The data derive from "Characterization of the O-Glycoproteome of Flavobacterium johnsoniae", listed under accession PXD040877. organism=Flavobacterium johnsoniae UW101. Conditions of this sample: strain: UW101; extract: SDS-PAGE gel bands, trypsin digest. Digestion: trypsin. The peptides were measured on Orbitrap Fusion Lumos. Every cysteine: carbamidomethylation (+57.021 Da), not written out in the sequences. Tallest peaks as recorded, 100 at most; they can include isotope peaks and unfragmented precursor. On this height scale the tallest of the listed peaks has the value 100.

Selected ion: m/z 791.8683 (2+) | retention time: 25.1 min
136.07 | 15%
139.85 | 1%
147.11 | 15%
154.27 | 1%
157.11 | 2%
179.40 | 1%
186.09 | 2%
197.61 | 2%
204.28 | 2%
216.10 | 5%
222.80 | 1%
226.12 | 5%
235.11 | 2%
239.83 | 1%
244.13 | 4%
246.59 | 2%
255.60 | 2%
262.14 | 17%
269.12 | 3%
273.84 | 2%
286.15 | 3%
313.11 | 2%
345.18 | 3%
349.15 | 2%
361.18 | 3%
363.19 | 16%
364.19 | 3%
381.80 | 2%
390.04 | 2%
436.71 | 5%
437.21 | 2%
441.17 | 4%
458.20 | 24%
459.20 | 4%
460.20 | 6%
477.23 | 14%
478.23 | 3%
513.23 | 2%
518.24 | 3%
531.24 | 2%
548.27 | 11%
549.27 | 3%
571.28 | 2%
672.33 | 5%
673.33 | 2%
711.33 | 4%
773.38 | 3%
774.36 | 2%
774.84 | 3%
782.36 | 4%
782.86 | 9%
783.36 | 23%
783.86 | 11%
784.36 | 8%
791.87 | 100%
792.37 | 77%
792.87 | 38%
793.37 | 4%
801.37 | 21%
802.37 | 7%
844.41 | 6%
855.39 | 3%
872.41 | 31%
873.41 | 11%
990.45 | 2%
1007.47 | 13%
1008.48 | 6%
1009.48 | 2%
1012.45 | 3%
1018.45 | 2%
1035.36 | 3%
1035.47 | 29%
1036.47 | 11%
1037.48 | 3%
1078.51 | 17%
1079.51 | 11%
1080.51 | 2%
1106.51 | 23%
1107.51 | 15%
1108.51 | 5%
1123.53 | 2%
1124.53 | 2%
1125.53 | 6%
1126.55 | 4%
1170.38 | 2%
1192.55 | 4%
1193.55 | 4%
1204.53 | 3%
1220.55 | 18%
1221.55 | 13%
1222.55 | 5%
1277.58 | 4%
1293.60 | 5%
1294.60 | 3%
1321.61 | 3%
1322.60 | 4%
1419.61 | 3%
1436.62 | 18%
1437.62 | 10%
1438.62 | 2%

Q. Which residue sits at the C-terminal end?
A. The residue is lysine (K).

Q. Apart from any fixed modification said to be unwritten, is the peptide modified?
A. Negative.

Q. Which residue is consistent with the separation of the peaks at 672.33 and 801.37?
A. Taking the difference yields 129.04, in agreement with glutamate (E), residue mass 129.04.

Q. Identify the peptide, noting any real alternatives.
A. REGDITEAYANTDK
How sure: 99%
Could also be: nothing close

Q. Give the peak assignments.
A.
parent^2 791.87
parent^2 M+1 792.37
parent^2 M+2 792.87
b8 872.41
b9 1035.47
b4 458.20
parent-NH3^2 783.36
b10 1106.51
b7 801.37
b13 1436.62
b11 1220.55
y2 262.14
a10 1078.51
y3 363.19
immonium Y 136.07
b10 M+1 1107.51
y1 147.11
y4 477.23
a9 1007.47
b11 M+1 1221.55
b8 M+1 873.41
b9 M+1 1036.47
parent-NH3^2 M+1 783.86
a10 M+1 1079.51
y5 548.27
b13 M+1 1437.62
parent-H2O^2 782.86
parent-NH3^2 M+2 784.36
b7 M+1 802.37
y10 1125.53
y4-NH3 460.20
a9 M+1 1008.48
a8 844.41
a12 1293.60
b11 M+2 1222.55
b6 672.33
b8^2 436.71
b10 M+2 1108.51
int. NT 216.10
b4 M+1 459.20
parent^2 M+3 793.37
b4-NH3 441.17
y7 782.36
y6 711.33
a11 M+1 1193.55
a11 1192.55
y2-H2O 244.13
y3-H2O 345.18
b12 1321.61
a12 M+1 1294.60
b9 M+2 1037.48
b13-NH3 1419.61
b2-NH3 269.12
a7 773.38
y3 M+1 364.19
y5 M+1 549.27
b2 286.15
y9 1012.45
y4 M+1 478.23
b9^2 518.24
int. YAN 349.15
b9-NH3 1018.45
a9 M+2 1009.48
a10 M+2 1080.51
b13 M+2 1438.62
b6 M+1 673.33
y5-NH3 531.24
int. AY 235.11
b8^2 M+1 437.21
b5 571.28
int. AN 186.09

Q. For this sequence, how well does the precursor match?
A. Computed m/z 791.8708, giving -3.2 ppm error.

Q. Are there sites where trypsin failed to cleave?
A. The missed-cleavage count is 1, with no cut after R1.